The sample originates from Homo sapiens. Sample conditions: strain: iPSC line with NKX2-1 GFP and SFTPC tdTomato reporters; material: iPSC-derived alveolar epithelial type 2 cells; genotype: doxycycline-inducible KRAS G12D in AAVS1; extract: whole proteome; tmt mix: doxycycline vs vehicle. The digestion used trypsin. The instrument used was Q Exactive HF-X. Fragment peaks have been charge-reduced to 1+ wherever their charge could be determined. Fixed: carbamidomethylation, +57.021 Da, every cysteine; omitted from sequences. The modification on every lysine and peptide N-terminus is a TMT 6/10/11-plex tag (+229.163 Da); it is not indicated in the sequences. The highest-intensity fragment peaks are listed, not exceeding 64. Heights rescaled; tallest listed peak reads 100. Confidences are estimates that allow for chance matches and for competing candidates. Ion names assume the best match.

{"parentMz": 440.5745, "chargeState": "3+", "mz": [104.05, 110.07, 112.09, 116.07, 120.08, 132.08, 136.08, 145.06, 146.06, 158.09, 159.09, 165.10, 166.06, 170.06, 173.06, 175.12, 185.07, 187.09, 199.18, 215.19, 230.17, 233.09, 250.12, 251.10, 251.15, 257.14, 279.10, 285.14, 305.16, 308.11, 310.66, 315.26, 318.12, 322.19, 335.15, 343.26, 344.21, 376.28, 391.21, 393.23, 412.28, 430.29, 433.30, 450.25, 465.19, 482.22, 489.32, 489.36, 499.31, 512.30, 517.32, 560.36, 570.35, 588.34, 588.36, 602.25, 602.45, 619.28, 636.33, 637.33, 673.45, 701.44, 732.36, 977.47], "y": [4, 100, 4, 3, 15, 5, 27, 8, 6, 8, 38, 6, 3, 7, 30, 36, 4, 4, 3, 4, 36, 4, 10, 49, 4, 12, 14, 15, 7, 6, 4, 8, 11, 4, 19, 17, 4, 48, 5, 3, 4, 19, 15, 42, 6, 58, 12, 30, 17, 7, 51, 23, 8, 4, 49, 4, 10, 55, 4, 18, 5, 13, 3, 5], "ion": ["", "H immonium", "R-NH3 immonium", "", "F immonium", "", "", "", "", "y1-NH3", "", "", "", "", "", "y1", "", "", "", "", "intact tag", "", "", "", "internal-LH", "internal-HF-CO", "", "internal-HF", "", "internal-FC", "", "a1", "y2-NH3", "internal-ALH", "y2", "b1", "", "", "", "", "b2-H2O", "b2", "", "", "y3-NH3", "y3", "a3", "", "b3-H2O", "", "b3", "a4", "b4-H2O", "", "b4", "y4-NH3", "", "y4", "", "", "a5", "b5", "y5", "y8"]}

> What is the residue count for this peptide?
Residues: 9.

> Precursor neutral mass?
1318.702 Da, where the mass equals 3 times (m/z − 1.00728).

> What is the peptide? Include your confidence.
ISSALHFCR, near certain, 99%

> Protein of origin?
Corrinoid adenosyltransferase MMAB (MMAB, Q96EY8), residues 178 to 186.

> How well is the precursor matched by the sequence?
The calculated value is m/z 440.5746, and the resulting error is -0.2 ppm.

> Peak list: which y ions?
y1, y2, y3, y4, y5 and y8.